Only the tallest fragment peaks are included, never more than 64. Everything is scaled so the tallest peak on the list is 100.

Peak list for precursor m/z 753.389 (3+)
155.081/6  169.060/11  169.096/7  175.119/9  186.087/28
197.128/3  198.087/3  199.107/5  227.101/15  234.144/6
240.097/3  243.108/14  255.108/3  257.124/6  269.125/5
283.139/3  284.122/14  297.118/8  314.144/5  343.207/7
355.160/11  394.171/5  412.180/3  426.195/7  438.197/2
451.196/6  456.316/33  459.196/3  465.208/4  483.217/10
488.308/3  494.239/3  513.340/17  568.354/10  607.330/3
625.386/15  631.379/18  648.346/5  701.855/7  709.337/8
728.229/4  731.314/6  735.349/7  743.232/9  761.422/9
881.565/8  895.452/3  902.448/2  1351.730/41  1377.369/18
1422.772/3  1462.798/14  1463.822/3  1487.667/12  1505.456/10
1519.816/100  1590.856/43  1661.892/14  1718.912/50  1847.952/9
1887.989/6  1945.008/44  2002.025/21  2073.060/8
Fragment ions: 175.119 = y1, 343.207 = y3, 568.354 = y5, 881.565 = y7, 1351.730 = y11, 1422.772 = y12, 1519.816 = y13, 1590.856 = y14, 1661.892 = y15, 1718.912 = y16, 1847.952 = y17, 1945.008 = y18, 2002.025 = y19, 2073.060 = y20, 186.087 = b2, 257.124 = b3, 314.144 = b4, 169.060 = b2-NH3, 240.097 = b3-NH3, 297.118 = b4-NH3, 394.171 = b5-NH3, 1487.667 = b16-H2O, 155.081 = int GP, 169.096 = int AP, 199.107 = int PE-CO, 227.101 = int PE, 284.122 = int GPE, 355.160 = int AGPE, 426.195 = int PEGAA
Call: GQAGPEGAAPAPEEDKK(+57.02)PKPAR 30%; GQAGPEGAAPAPEEDK(+57.02)KPKPAR 30%; GQAGPEGAAPAPEEDKKPK(+57.02)PAR 10%
Observed mass: 2257.145 Da

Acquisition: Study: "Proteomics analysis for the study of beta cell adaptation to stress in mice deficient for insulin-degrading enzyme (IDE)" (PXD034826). This sample is of Mus musculus origin. Cleaved with trypsin. MS instrument: timsTOF. Charge deconvolution was applied to those fragments whose charge was readable.